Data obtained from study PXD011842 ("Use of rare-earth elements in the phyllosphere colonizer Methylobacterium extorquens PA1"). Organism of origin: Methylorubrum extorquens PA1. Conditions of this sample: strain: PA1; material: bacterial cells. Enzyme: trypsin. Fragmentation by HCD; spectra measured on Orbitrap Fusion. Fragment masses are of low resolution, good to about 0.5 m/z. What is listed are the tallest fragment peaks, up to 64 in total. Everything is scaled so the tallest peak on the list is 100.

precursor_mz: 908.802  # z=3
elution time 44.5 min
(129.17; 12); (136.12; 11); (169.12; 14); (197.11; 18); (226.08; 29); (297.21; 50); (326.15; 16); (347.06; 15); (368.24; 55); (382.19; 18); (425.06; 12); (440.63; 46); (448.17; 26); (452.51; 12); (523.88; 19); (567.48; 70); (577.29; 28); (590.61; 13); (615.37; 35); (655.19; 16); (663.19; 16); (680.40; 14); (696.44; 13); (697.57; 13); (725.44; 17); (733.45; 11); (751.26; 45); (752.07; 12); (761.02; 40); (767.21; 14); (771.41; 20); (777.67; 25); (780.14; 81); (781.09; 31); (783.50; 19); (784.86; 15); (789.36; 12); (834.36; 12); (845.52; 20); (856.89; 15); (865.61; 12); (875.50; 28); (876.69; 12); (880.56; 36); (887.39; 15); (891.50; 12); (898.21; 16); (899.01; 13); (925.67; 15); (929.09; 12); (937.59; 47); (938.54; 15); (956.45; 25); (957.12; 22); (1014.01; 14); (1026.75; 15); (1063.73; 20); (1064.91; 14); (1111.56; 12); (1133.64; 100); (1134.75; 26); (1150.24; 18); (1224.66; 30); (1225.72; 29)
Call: C[+57.0215]DATPAKPAAVAAPQAAPVGPPAPSQQR, probability 90%
Modifications: carbamidomethylation on C1 | Molecular formula: C117H190N36O37S | Backbone bonds with an ion: 11 of 27 | Observed mass: 2723.384 Da | Order not shown by the fragments: C1-A3, P5-A12, P14-Q15, P18-V19, P22-A23, P24-R28
What each peak is: 347.06 [b_3] | 448.17 [b_4] | 567.48 [y_11^2] | 577.29 [b_12^2] | 615.37 [y_5] | 725.44 [b_15^2] | 751.26 [y_15^2] | 761.02 [b_16^2] | 783.50 [y_7] | 880.56 [y_8] | 898.21 [y_19-H2O^2] | 937.59 [y_9] | 938.54 [y_9+i] | 1133.64 [y_11] | 1134.75 [y_11+i] | 1224.66 [b_13] | 1225.72 [b_13+i]